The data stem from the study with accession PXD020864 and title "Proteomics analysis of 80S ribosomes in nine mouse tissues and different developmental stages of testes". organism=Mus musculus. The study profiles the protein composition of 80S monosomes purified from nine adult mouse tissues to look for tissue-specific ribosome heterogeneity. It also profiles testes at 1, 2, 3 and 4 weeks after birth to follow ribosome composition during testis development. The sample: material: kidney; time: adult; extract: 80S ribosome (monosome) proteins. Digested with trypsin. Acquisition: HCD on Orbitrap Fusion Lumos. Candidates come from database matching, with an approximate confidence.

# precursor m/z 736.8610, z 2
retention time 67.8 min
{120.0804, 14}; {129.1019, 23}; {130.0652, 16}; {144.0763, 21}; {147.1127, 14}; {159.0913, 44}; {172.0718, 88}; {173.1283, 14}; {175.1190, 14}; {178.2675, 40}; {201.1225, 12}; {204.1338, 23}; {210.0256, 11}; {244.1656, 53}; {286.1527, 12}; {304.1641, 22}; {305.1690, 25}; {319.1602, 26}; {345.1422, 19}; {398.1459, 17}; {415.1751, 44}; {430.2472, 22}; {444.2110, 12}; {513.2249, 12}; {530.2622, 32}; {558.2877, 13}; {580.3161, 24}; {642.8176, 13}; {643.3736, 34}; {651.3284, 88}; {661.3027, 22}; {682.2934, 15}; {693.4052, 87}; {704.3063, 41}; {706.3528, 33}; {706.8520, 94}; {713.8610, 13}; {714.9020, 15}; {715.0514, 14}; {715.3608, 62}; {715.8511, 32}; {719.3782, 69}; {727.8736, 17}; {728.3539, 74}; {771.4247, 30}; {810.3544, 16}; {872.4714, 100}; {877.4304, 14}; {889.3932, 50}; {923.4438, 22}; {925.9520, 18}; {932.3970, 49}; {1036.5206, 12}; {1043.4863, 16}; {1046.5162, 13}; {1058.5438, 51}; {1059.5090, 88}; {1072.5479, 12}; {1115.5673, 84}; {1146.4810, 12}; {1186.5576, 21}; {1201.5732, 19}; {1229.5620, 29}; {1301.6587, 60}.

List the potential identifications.
[Carbamyl]-QWGWTQGRWPK
Certainty: 0.90

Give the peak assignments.
129.1019,y1-18
144.0763,a1
147.1127,y1
159.0913,imm W
172.0718,b1
244.1656,y2
398.1459,b3-17
415.1751,b3
430.2472,y3
558.2877,y9(2+)
642.8176,y10-17(2+)
643.3736,y5
651.3284,y10(2+)
728.3539,parent-17(2+)
771.4247,y6
872.4714,y7
1043.4863,b8
1058.5438,y8
1115.5673,y9
1229.5620,b9
1301.6587,y10

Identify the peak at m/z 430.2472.
m/z 430.2472 represents y3, namely the last 3 residues (WPK), charge 1+.

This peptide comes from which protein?
Large ribosomal subunit protein uL22 (Rpl17, Q9CPR4), residues 75 to 85.

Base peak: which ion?
For m/z 872.4714, the assignment is y7: the last 7 residues (TQGRWPK), charge 1+.

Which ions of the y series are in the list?
y1, y2, y3, y5, y6, y7, y8, y9 and y10.